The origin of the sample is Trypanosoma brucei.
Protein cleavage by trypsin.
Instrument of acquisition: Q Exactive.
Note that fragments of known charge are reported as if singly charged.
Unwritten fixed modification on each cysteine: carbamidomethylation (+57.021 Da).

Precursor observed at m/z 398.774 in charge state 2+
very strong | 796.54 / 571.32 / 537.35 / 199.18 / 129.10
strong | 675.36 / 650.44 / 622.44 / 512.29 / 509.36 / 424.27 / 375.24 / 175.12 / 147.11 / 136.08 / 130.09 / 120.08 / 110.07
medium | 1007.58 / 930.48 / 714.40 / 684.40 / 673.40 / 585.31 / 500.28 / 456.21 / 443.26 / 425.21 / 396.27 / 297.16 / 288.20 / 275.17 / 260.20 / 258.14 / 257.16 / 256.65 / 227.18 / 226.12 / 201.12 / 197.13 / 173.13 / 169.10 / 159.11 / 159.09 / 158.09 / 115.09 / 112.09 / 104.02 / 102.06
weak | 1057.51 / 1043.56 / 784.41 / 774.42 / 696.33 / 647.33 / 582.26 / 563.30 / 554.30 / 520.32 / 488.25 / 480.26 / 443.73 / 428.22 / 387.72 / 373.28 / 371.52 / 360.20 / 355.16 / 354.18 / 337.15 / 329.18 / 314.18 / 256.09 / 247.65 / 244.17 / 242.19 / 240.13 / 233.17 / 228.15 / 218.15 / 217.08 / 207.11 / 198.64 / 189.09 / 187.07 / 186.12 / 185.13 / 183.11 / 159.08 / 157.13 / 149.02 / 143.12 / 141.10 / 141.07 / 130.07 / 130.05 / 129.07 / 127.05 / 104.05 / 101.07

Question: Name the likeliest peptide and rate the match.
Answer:
  RAPVLLK (85%)
  none of these (15%)

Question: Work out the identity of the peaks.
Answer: Imm-R-17 (112.09), y1-18 (129.10), y1-17 (130.09), y1 (147.11), b2 (228.15), y2-18 (242.19), y2 (260.20), y3 (373.28), a4 (396.27), b4 (424.27), a5 (509.36), b5-17 (520.32), b5 (537.35), a6 (622.44), b6 (650.44), p (796.54)

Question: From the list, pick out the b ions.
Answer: b2, b4, b5 and b6.

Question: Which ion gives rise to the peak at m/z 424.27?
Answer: m/z 424.27, ion b4, the first 4 residues (RAPV), charge 1+.